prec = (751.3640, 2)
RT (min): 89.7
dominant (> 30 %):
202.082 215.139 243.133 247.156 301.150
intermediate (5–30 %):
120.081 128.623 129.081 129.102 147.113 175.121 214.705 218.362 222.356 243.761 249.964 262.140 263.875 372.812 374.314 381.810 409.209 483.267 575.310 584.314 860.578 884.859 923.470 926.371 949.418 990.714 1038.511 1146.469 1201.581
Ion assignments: [(147.113, "y1 +K"), (262.140, "y2 +D"), (409.209, "y3 +F"), (1038.511, "y9"), (1201.581, "y10 +Y"), (202.082, "b2 +SN"), (301.150, "b3 +V"), (129.102, "y1-18"), (120.081, "immonium F")]
Match: SNVYDKDSALFDK
Reliability: secure
Explained intensity: 37%
Bonds covered: 6 of 12
Neutral mass: 1500.713 Da
Order taken from the database: S1-N2, D5-L10

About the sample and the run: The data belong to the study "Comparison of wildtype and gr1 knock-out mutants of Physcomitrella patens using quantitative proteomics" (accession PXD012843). The analysed material came from Physcomitrium patens. Sample conditions: material: protonema; treatment: low light; mixed genotypes: wild type background (plastid roGFP2 sensor line) and gr1 knockout. Enzyme: trypsin. Mass spectrometer: Q Exactive. Fragmentation method: HCD.